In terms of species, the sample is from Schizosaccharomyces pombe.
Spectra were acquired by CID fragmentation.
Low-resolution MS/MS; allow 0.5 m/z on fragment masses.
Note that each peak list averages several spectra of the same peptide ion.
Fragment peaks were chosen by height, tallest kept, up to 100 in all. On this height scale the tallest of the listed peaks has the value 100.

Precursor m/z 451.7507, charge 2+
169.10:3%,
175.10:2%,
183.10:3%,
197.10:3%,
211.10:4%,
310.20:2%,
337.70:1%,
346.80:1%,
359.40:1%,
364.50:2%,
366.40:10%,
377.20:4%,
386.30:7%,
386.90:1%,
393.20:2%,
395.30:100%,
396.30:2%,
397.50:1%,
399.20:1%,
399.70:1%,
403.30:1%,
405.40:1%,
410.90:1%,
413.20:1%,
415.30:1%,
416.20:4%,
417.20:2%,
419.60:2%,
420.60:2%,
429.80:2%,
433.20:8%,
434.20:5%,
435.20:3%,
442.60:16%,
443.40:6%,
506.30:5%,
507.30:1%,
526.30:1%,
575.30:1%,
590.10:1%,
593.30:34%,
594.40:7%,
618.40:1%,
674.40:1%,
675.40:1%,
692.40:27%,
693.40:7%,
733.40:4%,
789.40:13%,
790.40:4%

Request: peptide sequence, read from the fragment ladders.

Neutral precursor mass: 901.487 Da, from m/z 451.7507 at charge 2+.

The y series is read from the C-terminus and starts from water plus a proton (19.018):
y1 175.10: +156.08 = R
y3 377.20: +202.10 = a gap (could be A + M, or C + V, or D + S, or T + T, in either order)
y4 506.30: +129.10 = E
y5 593.30: +87.00 = S
y6 692.40: +99.10 = V
y7 789.40: +97.00 = P
Gap from the last y ion to MH+: 113.09 = L/I

b fragments, read from the N-terminus, starting with one proton (1.007):
b2 211.10: +210.09 = a gap (could be L/I + P, in either order)
b3 310.20: +99.10 = V

So far the sequence reads LPVSE[gap 202.10]R, with masses in place of the unread parts. L = Leu or Ile.

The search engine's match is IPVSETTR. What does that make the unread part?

TT accounts for the 202.10 gap (calc. 202.095).
Its calculated mass is 901.487 Da, and the precursor gives 901.487.

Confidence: 0.99
Fragment matches:
  175.10 y1
  183.10 a2
  211.10 b2
  310.20 b3
  377.20 y3
  395.30 y7^2
  442.60 p-18^2
  506.30 y4
  507.30 y4 13C
  593.30 y5
  594.40 y5 13C
  692.40 y6
  693.40 y6 13C
  789.40 y7
  790.40 y7 13C